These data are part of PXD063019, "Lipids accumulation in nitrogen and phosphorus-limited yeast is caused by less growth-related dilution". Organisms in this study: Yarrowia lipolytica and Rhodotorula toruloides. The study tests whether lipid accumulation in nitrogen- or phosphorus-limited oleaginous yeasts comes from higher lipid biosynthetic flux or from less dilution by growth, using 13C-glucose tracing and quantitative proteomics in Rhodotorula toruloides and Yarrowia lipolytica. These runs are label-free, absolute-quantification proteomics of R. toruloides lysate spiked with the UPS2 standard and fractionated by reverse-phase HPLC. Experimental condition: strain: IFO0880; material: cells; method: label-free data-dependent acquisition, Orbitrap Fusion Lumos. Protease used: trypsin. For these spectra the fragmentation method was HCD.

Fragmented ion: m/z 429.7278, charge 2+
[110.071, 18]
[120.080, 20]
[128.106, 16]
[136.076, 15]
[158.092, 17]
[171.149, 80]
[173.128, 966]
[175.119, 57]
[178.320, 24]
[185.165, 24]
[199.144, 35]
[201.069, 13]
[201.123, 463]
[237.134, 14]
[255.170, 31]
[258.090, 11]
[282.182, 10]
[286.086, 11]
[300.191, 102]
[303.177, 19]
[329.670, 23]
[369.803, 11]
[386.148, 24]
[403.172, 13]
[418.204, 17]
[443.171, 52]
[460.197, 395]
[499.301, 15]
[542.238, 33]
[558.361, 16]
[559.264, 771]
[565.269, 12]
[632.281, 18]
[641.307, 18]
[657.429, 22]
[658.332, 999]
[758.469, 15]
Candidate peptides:
* SLVVGC[+125.0477]R | very high, 99%
PTMs: N-ethylmaleimide on C6; Chemical formula: C36H63N11O11S; Calculated mass: 857.4429 Da; Precursor mass error: -2.2 ppm; Share of listed intensity explained: 93%; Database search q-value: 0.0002; Neutral mass: 857.441 Da; Specificity: one end was not made by the enzyme; Residues the ladder does not order: S1-L2
Assignments: 658.332: y_5, 173.128: a_2, 559.264: y_4, 201.123: b_2, 460.197: y_3, 300.191: b_3, 171.149: internal VV-CO, 175.119: y_1, 443.171: y_3-NH3, 199.144: internal VV, 542.238: y_4-NH3, 386.148: y_2-NH3, 329.670: y_5^2+, 641.307: y_5-NH3, 158.092: y_1-NH3, 403.172: y_2, 286.086: internal GC[+125.0477], 258.090: internal GC[+125.0477]-CO, 282.182: b_3-H2O